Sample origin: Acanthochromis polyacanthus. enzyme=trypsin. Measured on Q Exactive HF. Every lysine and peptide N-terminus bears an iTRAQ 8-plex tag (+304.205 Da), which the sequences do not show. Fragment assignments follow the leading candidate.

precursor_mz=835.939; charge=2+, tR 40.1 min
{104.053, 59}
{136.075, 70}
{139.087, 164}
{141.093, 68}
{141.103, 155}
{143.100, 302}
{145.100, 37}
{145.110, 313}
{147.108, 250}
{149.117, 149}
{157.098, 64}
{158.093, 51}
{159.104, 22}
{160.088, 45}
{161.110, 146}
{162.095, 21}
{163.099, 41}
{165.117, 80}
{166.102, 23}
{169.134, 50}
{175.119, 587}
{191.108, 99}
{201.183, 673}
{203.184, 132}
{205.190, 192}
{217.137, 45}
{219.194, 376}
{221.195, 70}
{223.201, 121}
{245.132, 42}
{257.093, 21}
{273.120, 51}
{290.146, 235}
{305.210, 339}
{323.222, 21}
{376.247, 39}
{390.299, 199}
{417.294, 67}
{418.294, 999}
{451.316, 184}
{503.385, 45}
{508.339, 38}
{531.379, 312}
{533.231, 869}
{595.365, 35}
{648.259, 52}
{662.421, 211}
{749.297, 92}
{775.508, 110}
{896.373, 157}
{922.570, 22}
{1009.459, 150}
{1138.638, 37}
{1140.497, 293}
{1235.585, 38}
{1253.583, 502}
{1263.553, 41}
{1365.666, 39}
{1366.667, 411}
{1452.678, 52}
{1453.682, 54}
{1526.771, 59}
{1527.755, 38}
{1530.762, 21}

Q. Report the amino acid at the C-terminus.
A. The residue is arginine (R).

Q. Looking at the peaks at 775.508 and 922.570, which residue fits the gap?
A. The distance between the peaks is 147.062, which fits the residue mass of phenylalanine (F), 147.068.

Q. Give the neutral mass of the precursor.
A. That works out to 1669.863 Da: (m/z − 1.00728) × 2.

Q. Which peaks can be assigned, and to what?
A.
175.119	y(1)
290.146	y(2)
533.231	y(5)
648.259	y(6)
749.297	y(7)
896.373	y(8)
1009.459	y(9)
1140.497	y(10)
1253.583	y(11)
418.294	b(1)
531.379	b(2)
662.421	b(3)
775.508	b(4)
922.570	b(5)
1138.638	b(7)
158.093	y(1)-NH3
273.120	y(2)-NH3
1235.585	y(11)-H2O
390.299	a(1)
503.385	a(2)
217.137	int IM-CO
245.132	int IM
104.053	imm M
305.210	whole tag

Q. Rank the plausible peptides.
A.
- IIMLFTDGGEDR, probability 99%

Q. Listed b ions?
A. b1, b2, b3, b4, b5 and b7.

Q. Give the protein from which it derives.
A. Calcium channel, voltage-dependent, alpha 2/delta subunit 2b (A0A3Q1ECL1), residues 355 to 366 (shared; other genes: 2).

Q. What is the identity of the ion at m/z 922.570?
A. The ion at m/z 922.570 is b(5), corresponding to the first 5 residues (IIMLF), charge 1+.

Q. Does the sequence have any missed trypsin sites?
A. The peptide contains none.